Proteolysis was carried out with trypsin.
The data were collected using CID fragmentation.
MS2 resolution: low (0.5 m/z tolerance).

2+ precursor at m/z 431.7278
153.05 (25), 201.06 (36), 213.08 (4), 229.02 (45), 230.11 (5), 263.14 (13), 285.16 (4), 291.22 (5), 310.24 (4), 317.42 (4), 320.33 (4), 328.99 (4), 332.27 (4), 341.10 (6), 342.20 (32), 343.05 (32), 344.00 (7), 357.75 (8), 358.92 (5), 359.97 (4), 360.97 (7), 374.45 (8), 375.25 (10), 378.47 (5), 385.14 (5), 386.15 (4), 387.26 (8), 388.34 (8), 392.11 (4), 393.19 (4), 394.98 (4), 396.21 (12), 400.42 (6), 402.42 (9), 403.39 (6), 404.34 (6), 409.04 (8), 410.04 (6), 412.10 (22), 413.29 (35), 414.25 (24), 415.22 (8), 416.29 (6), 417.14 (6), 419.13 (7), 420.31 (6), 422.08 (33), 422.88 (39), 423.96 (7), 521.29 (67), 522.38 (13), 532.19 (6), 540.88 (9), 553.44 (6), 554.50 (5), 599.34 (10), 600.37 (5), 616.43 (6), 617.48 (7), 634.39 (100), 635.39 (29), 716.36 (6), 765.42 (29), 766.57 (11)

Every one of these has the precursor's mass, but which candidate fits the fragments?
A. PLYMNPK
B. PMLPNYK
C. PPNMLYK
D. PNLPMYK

It's B: PMLPNYK. b and y ions matched: 4 for A, 10 for B, 6 for C and 5 for D.

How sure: high, 99%
Identified fragments: a2 at 201.06, b2 at 229.02, y2 at 310.24, b3 at 342.20, parent-H2O²⁺ at 422.88, y4 at 521.29, y4 13C at 522.38, b5 at 553.44, y5 at 634.39, y5 13C at 635.39, b6 at 716.36, y6 at 765.42, y6 13C at 766.57